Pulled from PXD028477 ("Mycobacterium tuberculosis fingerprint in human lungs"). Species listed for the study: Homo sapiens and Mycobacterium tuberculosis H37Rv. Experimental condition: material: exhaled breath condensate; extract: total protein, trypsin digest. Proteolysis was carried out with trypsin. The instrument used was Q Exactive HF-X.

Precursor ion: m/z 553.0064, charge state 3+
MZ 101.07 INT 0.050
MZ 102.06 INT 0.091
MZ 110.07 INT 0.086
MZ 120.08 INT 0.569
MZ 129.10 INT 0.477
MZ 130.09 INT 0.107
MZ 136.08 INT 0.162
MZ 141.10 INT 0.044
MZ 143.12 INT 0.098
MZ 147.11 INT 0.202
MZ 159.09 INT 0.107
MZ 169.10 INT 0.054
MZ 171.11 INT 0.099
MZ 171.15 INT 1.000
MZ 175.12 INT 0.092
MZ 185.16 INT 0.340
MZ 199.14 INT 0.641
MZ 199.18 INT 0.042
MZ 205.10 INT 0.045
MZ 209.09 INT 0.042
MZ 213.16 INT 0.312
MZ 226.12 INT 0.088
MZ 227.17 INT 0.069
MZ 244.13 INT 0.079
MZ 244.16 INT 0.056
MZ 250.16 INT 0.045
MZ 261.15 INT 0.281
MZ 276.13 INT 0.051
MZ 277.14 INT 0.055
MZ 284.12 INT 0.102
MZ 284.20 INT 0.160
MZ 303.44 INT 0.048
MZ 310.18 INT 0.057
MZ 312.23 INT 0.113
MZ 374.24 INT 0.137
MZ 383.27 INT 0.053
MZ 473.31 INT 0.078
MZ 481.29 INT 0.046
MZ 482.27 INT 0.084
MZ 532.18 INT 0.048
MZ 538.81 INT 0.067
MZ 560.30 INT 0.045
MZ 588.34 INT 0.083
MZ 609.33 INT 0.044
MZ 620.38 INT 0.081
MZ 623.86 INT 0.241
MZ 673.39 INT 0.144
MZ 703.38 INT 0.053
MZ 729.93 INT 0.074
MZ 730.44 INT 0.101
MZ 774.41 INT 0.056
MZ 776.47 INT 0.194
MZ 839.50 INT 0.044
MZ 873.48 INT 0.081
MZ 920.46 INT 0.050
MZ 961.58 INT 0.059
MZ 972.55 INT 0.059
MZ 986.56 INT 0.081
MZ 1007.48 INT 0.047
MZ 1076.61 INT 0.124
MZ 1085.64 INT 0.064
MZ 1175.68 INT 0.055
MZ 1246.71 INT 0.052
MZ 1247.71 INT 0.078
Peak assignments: 147.11: y1 | 261.15: y2 | 374.24: y3 | 473.31: y4 | 620.38: y5 | 776.47: y7 | 961.58: y8 | 481.29: y8²⁺ | 1076.61: y9 | 538.81: y9²⁺ | 1175.68: y10 | 588.34: y10²⁺ | 1246.71: y11 | 623.86: y11²⁺ | 673.39: y12²⁺ | 729.93: y13²⁺ | 199.14: b2 | 312.23: b3 | 129.10: y1-H2O | 130.09: y1-NH3 | 244.13: y2-NH3 | 171.15: a2 | 143.12: VA-CO internal | 171.11: VA internal | 185.16: VL-CO internal | 213.16: VL internal | 284.20: LVA internal | 383.27: VLVA internal | 120.08: imm(F) | 730.44: y13²⁺ M+1 | 1247.71: y11 M+1
Leading candidate: VVLVAVDK(cam)GVFVLNK - likely
Precursor neutral mass: 1655.997 Da